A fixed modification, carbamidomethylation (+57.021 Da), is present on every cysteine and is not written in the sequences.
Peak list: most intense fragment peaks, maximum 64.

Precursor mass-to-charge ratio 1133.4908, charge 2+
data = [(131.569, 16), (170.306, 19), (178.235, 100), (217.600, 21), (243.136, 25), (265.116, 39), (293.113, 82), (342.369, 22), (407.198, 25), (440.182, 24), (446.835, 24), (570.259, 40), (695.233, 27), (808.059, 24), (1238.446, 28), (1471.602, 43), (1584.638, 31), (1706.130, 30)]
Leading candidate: EYLEFLDDEEDQGIYMEK (60%)
Neutral mass: 2264.967 Da
Assignments:
mz,ion
265.116,a2
293.113,b2
407.198,y3
570.259,y4
1471.602,y12

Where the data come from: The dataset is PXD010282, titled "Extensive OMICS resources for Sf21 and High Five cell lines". The study covers Spodoptera frugiperda and Trichoplusia ni. Sample details: strain: High Five; material: cells; extract: tryptic peptides, high pH reversed-phase prefractionated; method: MaxQuant Andromeda peak list, HCD FTMS. enzyme=trypsin. The peak lists were processed by MaxQuant, which moves fragments of known charge to their 1+ m/z.